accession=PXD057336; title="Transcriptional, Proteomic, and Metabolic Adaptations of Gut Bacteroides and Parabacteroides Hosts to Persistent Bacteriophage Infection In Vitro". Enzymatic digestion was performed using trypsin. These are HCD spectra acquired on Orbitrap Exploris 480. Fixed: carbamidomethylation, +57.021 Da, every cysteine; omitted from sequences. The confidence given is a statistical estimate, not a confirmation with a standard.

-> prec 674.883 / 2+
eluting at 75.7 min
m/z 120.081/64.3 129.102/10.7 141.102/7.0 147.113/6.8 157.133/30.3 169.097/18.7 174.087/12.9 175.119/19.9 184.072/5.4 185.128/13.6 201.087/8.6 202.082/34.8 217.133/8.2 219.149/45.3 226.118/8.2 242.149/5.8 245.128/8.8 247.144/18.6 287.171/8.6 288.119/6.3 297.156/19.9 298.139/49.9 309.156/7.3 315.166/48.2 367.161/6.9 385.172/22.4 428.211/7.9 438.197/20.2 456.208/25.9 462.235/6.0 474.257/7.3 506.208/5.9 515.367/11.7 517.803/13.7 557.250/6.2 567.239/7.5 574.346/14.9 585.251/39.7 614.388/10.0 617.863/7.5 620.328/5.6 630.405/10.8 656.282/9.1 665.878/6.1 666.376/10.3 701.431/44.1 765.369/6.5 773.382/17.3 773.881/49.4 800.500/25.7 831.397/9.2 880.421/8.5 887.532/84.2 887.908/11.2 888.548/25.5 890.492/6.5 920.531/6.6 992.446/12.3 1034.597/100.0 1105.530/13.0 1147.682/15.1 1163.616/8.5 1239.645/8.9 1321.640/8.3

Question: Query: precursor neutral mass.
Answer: Multiplying (m/z − 1.00728) by 2 gives a neutral mass of 1347.751 Da.

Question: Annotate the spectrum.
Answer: 175.119 y1 +R, 515.367 y4 +IVK, 701.431 y6 +AD, 800.500 y7 +V, 887.532 y8 +S, 1034.597 y9 +F, 517.803 y9²⁺, 1147.682 y10 +L, 574.346 y10²⁺, 617.863 y11²⁺ +S, 202.082 b2 +NS, 315.166 b3 +L, 462.235 b4 +F, 184.072 b2-H2O, 297.156 b3-H2O, 298.139 b3-NH3, 174.087 a2, 287.171 a3, 665.878 parent-H2O²⁺, 666.376 parent-NH3²⁺, 120.081 imm(F)

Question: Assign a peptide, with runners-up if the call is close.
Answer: NSLFSVADIVKR (confidence 99%)

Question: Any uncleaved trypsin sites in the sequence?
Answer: The enzyme failed to cut after K11, giving a count of 1.